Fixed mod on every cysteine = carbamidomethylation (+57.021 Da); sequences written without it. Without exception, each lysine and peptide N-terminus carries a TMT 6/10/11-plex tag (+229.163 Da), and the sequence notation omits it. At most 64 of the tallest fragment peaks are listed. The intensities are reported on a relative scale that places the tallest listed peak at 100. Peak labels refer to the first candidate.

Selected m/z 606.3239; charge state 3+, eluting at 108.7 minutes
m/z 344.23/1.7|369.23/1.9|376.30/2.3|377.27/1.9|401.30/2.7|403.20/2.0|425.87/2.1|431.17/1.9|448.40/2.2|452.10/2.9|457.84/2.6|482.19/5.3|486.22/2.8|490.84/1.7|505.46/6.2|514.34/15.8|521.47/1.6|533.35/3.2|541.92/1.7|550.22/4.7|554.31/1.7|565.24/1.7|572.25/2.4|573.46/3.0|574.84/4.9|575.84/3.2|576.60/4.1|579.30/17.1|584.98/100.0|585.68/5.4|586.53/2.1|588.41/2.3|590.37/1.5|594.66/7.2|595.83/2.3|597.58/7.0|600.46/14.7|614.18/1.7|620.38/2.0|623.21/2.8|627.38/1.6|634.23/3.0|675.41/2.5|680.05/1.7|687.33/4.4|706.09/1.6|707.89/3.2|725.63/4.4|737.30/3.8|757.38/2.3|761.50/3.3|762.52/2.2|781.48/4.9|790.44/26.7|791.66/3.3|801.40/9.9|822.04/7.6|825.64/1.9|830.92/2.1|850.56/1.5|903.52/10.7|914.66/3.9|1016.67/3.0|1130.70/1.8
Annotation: 403.20 -> y3 +VER | 550.22 -> y4 +M(+15.99) | 687.33 -> y5 +H | 801.40 -> y6 +N | 457.84 -> y7^2+ +L | 514.34 -> y8^2+ +L | 448.40 -> b2 +FA | 675.41 -> b5 +GVA | 790.44 -> b6 +D | 903.52 -> b7 +L | 1016.67 -> b8 +L | 1130.70 -> b9 +N | 707.89 -> b11^2+ +HM(+15.99) | 757.38 -> b12^2+ +V | 822.04 -> b13^2+ +E | 600.46 -> prec-H2O^3+
Ranked matches:
1. FAGVADLLNHM(+15.99)VER: very high
Molecular formula: C77[13C]4H130N21[15N]O23S
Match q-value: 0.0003
Protein: ornithine carbamoyltransferase (PAPYR_676, M4QW99)
Neutral mass: 1815.950 Da

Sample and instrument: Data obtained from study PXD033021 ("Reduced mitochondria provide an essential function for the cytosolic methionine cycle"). The sample under study is from Paratrimastix pyriformis. The sample: material: cells; tmt channels: differential centrifugation subcellular fractions (LOPIT). Enzyme: trypsin. The spectra come from Orbitrap Fusion, and fragmentation was by CID. Fragment tolerance: 0.5 m/z.